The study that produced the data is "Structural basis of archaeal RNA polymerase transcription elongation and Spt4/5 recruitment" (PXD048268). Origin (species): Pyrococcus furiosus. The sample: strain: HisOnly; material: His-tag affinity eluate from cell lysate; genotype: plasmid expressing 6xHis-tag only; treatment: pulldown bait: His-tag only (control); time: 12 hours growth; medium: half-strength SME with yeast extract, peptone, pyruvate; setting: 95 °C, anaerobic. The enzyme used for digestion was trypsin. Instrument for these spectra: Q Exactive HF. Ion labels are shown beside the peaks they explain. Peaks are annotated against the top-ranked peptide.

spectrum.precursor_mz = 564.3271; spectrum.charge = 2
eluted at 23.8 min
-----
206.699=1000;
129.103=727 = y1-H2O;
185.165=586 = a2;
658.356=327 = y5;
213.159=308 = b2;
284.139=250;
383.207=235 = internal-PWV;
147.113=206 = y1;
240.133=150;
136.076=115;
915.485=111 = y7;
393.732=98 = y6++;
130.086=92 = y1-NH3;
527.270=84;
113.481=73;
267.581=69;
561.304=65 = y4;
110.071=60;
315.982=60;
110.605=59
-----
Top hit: VLEKPWVEK
Probability: 0.99
PTMs: none
Chemical formula: C54H86N12O14
Matched intensity: 59%
Backbone bonds with an ion: 5 of 8
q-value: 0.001
Stretches of unproven order: V1-L2, W6-E8